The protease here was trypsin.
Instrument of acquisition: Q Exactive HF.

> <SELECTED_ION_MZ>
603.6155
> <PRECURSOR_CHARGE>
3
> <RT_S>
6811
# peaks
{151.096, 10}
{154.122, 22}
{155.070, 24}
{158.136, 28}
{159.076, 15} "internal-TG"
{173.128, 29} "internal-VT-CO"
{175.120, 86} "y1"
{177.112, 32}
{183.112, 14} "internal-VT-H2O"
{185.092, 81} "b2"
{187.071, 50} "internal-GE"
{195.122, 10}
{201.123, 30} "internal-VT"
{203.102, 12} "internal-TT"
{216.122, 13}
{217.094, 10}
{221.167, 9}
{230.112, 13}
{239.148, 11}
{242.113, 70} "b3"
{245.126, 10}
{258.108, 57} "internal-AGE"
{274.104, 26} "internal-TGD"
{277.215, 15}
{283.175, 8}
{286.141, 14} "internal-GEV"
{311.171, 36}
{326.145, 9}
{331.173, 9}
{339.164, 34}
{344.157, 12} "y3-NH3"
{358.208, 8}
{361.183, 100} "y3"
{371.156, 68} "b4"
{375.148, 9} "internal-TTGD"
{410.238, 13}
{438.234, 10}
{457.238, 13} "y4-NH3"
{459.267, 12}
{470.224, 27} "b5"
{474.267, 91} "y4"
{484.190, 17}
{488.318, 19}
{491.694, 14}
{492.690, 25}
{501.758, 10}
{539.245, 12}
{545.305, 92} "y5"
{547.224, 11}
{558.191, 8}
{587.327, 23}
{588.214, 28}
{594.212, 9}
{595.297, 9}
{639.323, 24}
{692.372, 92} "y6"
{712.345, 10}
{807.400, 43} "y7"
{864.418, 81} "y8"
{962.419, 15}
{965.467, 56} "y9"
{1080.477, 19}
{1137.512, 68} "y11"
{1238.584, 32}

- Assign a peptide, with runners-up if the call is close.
  (+42.01)-AAGEVTTGDTGDFAIGER 99%

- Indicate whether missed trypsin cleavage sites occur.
  No, none.

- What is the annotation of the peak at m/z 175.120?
  That peak, m/z 175.120, is y1: the last residue (R), charge 1+.

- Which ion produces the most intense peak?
  m/z: 361.183 | Ion: y3 | Description: the last 3 residues (GER), charge 1+

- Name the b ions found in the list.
  b2, b3, b4 and b5.